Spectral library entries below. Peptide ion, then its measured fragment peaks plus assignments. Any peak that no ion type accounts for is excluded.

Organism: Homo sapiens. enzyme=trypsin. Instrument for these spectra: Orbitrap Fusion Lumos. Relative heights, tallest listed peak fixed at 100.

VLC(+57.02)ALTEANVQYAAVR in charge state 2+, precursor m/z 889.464
BEGIN PEAKS
175.119  14 y1;
185.164  11 a2;
195.152  4 b2-H2O;
204.081  4 internal-C(+57.02)A-CO;
213.159  9 b2;
232.074  12 internal-C(+57.02)A;
345.158  27 internal-LC(+57.02)A;
345.228  8 y3;
373.190  21 b3;
416.264  8 y4;
444.228  21 b4;
579.330  10 y5;
707.384  17 y6;
806.448  11 y7;
920.492  24 y8;
991.529  51 y9;
1120.571  42 y10;
1221.619  100 y11;
1334.701  37 y12;
1405.739  26 y13;
1565.756  9 y14
END PEAKS
Reliability: 99%

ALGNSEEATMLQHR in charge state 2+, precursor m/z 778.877
BEGIN PEAKS
157.133  79 a2;
172.071  10 internal-GN;
175.118  44 y1;
185.128  44 b2;
242.150  12 b3;
259.105  15 internal-GNS;
312.177  46 y2;
440.236  47 y3;
553.321  40 y4;
592.273  8 y10-H2O(2+);
684.358  39 y5;
686.820  15 y12(2+);
785.407  82 y6;
839.417  14 y7-NH3;
856.445  100 y7;
967.482  11 y8-H2O;
985.485  93 y8;
1114.531  56 y9;
1201.558  57 y10;
1355.595  12 y12-NH3;
1372.621  45 y12
END PEAKS
Reliability: 99%

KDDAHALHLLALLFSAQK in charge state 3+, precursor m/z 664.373
BEGIN PEAKS
244.127  18 b2;
251.149  22 internal-LH;
257.161  23 y2-H2O;
258.142  21 y2-NH3;
275.171  33 y2;
298.212  19 internal-LLA;
433.241  30 y4;
444.719  88 b8(2+);
501.261  100 b9(2+);
557.807  39 b10(2+);
580.307  56 y5;
593.322  69 b11(2+);
638.285  16 b6;
649.863  38 b12(2+);
693.394  64 y6;
706.407  21 b13(2+);
751.372  43 b7;
806.476  55 y7;
877.512  92 y8;
888.433  27 b8;
990.603  79 y9;
1103.684  24 y10
END PEAKS
Reliability: 99%

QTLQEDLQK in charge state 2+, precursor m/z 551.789
BEGIN PEAKS
129.102  90 y1-H2O;
130.086  32 y1-NH3;
147.112  71 y1;
202.118  19 a2;
212.103  25 b2-H2O;
257.160  21 y2-H2O;
258.145  36 y2-NH3;
275.170  23 y2;
343.198  18 b3;
388.256  31 y3;
503.282  23 y4;
542.786  100 p-H2O(2+);
632.325  74 y5;
697.316  40 b6-H2O;
743.362  53 y6-NH3;
760.380  56 y6;
873.462  47 y7
END PEAKS
Reliability: 99%